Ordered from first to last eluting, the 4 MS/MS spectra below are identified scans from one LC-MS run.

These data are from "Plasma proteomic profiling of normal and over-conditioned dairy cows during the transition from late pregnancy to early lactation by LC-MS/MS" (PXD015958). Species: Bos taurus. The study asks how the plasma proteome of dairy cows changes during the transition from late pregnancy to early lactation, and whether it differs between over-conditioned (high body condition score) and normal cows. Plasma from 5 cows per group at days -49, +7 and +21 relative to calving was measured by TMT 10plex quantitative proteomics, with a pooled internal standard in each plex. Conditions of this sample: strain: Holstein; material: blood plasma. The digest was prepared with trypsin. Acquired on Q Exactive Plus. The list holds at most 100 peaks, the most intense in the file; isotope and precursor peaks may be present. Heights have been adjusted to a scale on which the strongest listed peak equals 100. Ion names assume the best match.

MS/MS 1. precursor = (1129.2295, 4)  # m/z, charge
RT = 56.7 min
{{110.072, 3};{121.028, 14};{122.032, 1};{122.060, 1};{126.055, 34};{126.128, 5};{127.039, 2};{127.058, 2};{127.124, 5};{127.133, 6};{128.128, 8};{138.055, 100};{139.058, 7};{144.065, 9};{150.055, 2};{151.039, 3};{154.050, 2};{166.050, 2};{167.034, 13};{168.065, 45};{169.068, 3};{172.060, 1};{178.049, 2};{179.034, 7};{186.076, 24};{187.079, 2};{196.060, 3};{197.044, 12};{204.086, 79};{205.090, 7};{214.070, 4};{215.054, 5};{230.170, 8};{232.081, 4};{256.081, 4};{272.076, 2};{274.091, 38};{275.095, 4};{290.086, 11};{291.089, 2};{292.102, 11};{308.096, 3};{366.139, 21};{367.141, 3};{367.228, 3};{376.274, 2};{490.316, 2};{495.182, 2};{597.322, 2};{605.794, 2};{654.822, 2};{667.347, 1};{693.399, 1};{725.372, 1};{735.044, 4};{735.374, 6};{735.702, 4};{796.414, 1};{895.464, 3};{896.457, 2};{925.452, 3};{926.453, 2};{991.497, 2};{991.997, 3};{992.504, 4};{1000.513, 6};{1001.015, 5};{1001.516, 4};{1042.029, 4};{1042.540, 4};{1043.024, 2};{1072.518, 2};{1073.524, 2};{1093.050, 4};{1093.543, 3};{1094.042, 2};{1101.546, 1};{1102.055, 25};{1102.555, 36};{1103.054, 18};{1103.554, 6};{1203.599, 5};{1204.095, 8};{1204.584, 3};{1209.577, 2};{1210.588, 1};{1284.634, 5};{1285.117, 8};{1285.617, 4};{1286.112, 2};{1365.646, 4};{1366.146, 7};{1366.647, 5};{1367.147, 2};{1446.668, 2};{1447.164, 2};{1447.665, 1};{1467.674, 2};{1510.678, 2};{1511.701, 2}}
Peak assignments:
376.27	y1+ +K[TMT6plex]
490.32	y2+ +N
367.23	b1+ +[TMT6plex]-H
597.32	b3+ +TE
725.37	b4+ +Q
796.41	b5+ +A
925.45	b6+ +E
1072.52	b7+ +F
1209.58	b8+ +H
654.82	b9++ +V
138.06	HexNAc fragment oxonium
144.07	HexNAc fragment oxonium
168.07	HexNAc-2H2O oxonium
186.08	HexNAc-H2O oxonium
204.09	HexNAc oxonium
274.09	NeuAc-H2O oxonium
290.09	NeuGc-H2O oxonium
292.10	NeuAc oxonium
308.10	NeuGc oxonium
366.14	HexHexNAc oxonium
667.35	Y0+++
735.04	Y1+++
1000.51	Y0++
1102.06	Y1++
1203.60	Y2++
1365.65	Y4++
1446.67	Y5++
110.07	imm. H
230.17	cleaved tag
126.13	reporter ion
127.12	reporter ion
127.13	reporter ion
128.13	reporter ion
139.06	HexNAc fragment oxonium 13C
169.07	HexNAc-2H2O oxonium 13C
187.08	HexNAc-H2O oxonium 13C
205.09	HexNAc oxonium 13C
275.10	NeuAc-H2O oxonium 13C
291.09	NeuGc-H2O oxonium 13C
367.14	HexHexNAc oxonium 13C
735.37	Y1+++ 13C
735.70	Y1+++ 13C2
926.45	b6+ 13C
1001.02	Y0++ 13C
1001.52	Y0++ 13C2
1073.52	b7+ 13C
1102.56	Y1++ 13C
1103.05	Y1++ 13C2
1103.55	Y1++ 13C3
1204.10	Y2++ 13C
1210.59	b8+ 13C
1366.15	Y4++ 13C
1366.65	Y4++ 13C2
1367.15	Y4++ 13C3
1447.16	Y5++ 13C
1447.67	Y5++ 13C2
Candidates, best first:
  [TMT6plex]-HTEQAEFHVSDN[Glycan:HexNAc4Hex5NeuAc2NeuGc1]K[TMT6plex] at M+2 | 0.90
PTMs: a TMT 6/10/11-plex tag on the N-terminus, an N-glycan of composition HexNAc4Hex5NeuAc2NeuGc1 on N12 and a TMT 6/10/11-plex tag on K13; Intensity explained: 76%; Cleavages seen: 10 of 12; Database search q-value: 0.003; Measured neutral mass: 4512.889 Da (M+2 peak)

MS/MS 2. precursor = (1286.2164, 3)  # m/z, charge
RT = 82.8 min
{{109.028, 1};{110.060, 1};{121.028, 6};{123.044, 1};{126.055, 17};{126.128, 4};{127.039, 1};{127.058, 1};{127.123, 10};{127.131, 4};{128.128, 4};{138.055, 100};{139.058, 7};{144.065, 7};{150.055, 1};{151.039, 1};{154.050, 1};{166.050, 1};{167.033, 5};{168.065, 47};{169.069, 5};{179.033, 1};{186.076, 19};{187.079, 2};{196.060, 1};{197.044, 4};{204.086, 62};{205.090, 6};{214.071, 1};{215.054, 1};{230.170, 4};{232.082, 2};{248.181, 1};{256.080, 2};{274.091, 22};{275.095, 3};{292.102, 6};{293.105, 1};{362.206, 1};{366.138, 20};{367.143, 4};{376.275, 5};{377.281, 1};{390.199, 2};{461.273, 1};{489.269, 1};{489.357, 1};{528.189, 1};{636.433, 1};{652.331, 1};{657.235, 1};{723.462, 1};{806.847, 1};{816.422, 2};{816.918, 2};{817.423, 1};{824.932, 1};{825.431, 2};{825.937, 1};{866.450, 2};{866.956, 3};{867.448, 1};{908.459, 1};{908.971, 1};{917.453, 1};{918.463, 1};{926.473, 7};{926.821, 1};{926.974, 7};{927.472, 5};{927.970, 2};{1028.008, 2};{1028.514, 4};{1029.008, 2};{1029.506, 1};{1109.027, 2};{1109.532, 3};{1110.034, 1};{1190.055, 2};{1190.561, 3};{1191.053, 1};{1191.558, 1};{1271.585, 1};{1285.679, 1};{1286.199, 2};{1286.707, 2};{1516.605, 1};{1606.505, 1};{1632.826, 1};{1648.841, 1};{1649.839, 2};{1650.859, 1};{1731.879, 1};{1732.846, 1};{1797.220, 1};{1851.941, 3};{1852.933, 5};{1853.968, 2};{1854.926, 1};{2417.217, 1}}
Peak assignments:
376.28	y1+ +K[TMT6plex]
489.36	y2+ +I
723.46	y4+ +SF
390.20	b1+ +[TMT6plex]-C[Carbamidomethyl]
489.27	b2+ +V
866.45	y5-NH3+
138.06	HexNAc fragment oxonium
144.07	HexNAc fragment oxonium
168.07	HexNAc-2H2O oxonium
186.08	HexNAc-H2O oxonium
204.09	HexNAc oxonium
274.09	NeuAc-H2O oxonium
292.10	NeuAc oxonium
366.14	HexHexNAc oxonium
824.93	Y0++
926.47	Y1++
1028.01	Y2++
1109.03	Y3++
1190.06	Y4++
1648.84	Y0+
1851.94	Y1+
230.17	cleaved tag
126.13	reporter ion
127.12	reporter ion
127.13	reporter ion
128.13	reporter ion
139.06	HexNAc fragment oxonium 13C
169.07	HexNAc-2H2O oxonium 13C
187.08	HexNAc-H2O oxonium 13C
205.09	HexNAc oxonium 13C
275.10	NeuAc-H2O oxonium 13C
293.11	NeuAc oxonium 13C
367.14	HexHexNAc oxonium 13C
377.28	y1+ 13C
825.43	Y0++ 13C
825.94	Y0++ 13C2
867.45	y5-NH3+ 13C
926.97	Y1++ 13C
927.47	Y1++ 13C2
927.97	Y1++ 13C3
1028.51	Y2++ 13C
1029.01	Y2++ 13C2
1029.51	Y2++ 13C3
1109.53	Y3++ 13C
1110.03	Y3++ 13C2
1190.56	Y4++ 13C
1191.05	Y4++ 13C2
1191.56	Y4++ 13C3
1649.84	Y0+ 13C
1852.93	Y1+ 13C
Candidates, best first:
  [TMT6plex]-C[Carbamidomethyl]VYNC[Carbamidomethyl]SFIK[TMT6plex] with an N-glycan of about 2206 Da, composition not settled, taking the precursor as the M+2 isotope peak | 0.90
Measured neutral mass: 3855.627 Da

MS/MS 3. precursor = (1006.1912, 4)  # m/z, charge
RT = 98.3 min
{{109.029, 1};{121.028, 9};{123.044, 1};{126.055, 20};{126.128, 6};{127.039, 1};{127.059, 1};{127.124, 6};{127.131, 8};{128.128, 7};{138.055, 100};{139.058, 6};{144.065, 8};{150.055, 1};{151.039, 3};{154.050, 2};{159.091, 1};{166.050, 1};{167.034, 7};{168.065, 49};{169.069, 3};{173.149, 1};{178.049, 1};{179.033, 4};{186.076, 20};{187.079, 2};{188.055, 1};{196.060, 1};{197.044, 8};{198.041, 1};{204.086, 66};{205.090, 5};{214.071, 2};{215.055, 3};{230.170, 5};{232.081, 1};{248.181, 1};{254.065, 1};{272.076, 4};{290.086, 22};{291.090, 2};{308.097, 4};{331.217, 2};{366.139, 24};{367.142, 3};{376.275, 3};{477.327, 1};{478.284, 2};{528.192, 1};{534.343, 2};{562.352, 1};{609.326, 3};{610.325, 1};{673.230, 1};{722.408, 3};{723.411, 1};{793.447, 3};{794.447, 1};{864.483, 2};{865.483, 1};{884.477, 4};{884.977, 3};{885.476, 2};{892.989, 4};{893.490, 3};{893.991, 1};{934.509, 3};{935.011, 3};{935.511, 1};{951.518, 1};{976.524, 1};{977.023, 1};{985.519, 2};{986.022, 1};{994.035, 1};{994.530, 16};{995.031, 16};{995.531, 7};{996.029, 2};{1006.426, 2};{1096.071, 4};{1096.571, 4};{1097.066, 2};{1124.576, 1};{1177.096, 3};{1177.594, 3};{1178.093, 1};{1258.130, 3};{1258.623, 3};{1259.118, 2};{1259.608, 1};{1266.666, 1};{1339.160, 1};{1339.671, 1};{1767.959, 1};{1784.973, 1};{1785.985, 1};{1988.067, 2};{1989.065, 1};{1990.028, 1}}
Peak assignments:
376.28	y1+ +K[TMT6plex]
534.34	y3+ +GT
331.22	b1+ +[TMT6plex]-T
478.28	b2+ +F
609.33	b3+ +M
722.41	b4+ +L
793.45	b5+ +A
864.48	b6+ +A
951.52	b7+ +S
138.06	HexNAc fragment oxonium
144.07	HexNAc fragment oxonium
168.07	HexNAc-2H2O oxonium
186.08	HexNAc-H2O oxonium
204.09	HexNAc oxonium
290.09	NeuGc-H2O oxonium
308.10	NeuGc oxonium
366.14	HexHexNAc oxonium
528.19	Hex2HexNAc oxonium
892.99	Y0++
994.53	Y1++
1096.07	Y2++
1177.10	Y3++
1258.13	Y4++
1784.97	Y0+
1988.07	Y1+
230.17	cleaved tag
126.13	reporter ion
127.12	reporter ion
127.13	reporter ion
128.13	reporter ion
139.06	HexNAc fragment oxonium 13C
169.07	HexNAc-2H2O oxonium 13C
187.08	HexNAc-H2O oxonium 13C
205.09	HexNAc oxonium 13C
291.09	NeuGc-H2O oxonium 13C
367.14	HexHexNAc oxonium 13C
610.33	b3+ 13C
723.41	b4+ 13C
794.45	b5+ 13C
865.48	b6+ 13C
893.49	Y0++ 13C
893.99	Y0++ 13C2
995.03	Y1++ 13C
995.53	Y1++ 13C2
996.03	Y1++ 13C3
1096.57	Y2++ 13C
1097.07	Y2++ 13C2
1177.59	Y3++ 13C
1178.09	Y3++ 13C2
1258.62	Y4++ 13C
1259.12	Y4++ 13C2
1785.99	Y0+ 13C
1989.07	Y1+ 13C
Candidates, best first:
  [TMT6plex]-TFMLAASWN[Glycan:HexNAc4Hex5NeuGc2]GTK[TMT6plex] | 0.90
PTMs: a TMT 6/10/11-plex tag on the N-terminus, an N-glycan of composition HexNAc4Hex5NeuGc2 on N9 and a TMT 6/10/11-plex tag on K12; Intensity explained: 81%; Cleavages seen: 9 of 11; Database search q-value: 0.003; Measured neutral mass: 4020.736 Da

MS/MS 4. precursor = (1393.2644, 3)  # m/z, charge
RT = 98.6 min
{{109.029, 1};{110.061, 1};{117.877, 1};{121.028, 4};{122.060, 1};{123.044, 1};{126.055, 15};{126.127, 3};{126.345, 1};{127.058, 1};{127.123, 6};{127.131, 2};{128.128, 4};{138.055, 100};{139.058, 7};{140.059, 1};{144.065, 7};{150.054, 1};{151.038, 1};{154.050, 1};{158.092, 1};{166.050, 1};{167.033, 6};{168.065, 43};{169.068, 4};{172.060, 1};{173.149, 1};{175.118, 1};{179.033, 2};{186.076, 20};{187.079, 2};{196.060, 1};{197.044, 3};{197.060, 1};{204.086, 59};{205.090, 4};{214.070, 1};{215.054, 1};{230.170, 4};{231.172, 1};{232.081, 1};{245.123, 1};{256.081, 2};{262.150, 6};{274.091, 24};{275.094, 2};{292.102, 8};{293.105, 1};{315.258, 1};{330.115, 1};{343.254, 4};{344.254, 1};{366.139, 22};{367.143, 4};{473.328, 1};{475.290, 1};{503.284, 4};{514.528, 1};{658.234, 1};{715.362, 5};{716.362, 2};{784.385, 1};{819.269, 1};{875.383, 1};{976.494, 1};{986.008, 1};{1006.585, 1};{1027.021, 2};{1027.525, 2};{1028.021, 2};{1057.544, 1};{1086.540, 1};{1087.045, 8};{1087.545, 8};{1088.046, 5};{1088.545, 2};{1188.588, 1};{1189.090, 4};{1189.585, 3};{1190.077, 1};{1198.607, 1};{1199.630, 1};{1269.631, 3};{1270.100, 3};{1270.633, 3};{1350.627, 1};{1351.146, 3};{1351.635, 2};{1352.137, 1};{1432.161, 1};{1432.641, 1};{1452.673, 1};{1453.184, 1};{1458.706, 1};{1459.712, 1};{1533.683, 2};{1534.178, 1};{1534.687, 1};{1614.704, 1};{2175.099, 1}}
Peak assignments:
262.15	y2+ +SR
343.25	b1+ +[TMT6plex]-L
503.28	b2+ +C[Carbamidomethyl]
715.36	b4+ +PD
875.38	b5+ +C[Carbamidomethyl]
1198.61	b8+ +PLL
1269.63	b9+ +A
315.26	a1+
138.06	HexNAc fragment oxonium
144.07	HexNAc fragment oxonium
168.07	HexNAc-2H2O oxonium
186.08	HexNAc-H2O oxonium
204.09	HexNAc oxonium
274.09	NeuAc-H2O oxonium
292.10	NeuAc oxonium
366.14	HexHexNAc oxonium
1087.05	Y1++
1188.59	Y2++
1350.63	Y4++
230.17	cleaved tag
126.13	reporter ion
127.12	reporter ion
127.13	reporter ion
128.13	reporter ion
139.06	HexNAc fragment oxonium 13C
169.07	HexNAc-2H2O oxonium 13C
187.08	HexNAc-H2O oxonium 13C
205.09	HexNAc oxonium 13C
231.17	cleaved tag 13C
275.09	NeuAc-H2O oxonium 13C
293.11	NeuAc oxonium 13C
344.25	b1+ 13C
367.14	HexHexNAc oxonium 13C
716.36	b4+ 13C
1087.55	Y1++ 13C
1088.05	Y1++ 13C2
1088.55	Y1++ 13C3
1189.09	Y2++ 13C
1189.59	Y2++ 13C2
1190.08	Y2++ 13C3
1270.63	b9+ 13C
Candidates, best first:
  [TMT6plex]-LC[Carbamidomethyl]PDC[Carbamidomethyl]PLLAPLNDSR carrying about 2206 Da of N-glycan of unsettled composition, taking the precursor as the M+2 isotope peak | 0.90
Measured neutral mass: 4176.771 Da